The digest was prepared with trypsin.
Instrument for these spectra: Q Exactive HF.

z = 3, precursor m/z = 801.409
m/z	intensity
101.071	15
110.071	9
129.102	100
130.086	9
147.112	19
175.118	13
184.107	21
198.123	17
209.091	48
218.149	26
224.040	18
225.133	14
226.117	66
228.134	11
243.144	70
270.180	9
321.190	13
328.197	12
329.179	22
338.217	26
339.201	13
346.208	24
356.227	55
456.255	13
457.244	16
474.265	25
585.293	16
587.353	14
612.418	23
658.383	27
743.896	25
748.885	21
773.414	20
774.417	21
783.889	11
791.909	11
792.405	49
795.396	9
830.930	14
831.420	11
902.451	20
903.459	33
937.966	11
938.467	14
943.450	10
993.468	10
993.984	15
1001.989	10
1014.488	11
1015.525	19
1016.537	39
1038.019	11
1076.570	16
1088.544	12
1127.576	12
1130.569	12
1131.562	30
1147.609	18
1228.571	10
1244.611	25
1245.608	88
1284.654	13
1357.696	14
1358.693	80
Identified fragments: 612.418 [y5], 329.179 [b4], 1147.609 [y10], 1076.570 [y9], 101.071 [a2], 938.467 [b11-NH3], 830.930 [y15 2+], 175.118 [y1], 1284.654 [y11], 1130.569 [y10-NH3], 228.134 [b3], 937.966 [y17 2+], 1001.989 [y18 2+], 993.468 [y18-NH3 2+], 795.396 [y14 2+], 110.071 [imm. H]
Shortlist:
#1 AGVTAQDVAAAYHAAYDDKPLVR | 0.90
Mods: none
Cleavages seen: 11 of 22
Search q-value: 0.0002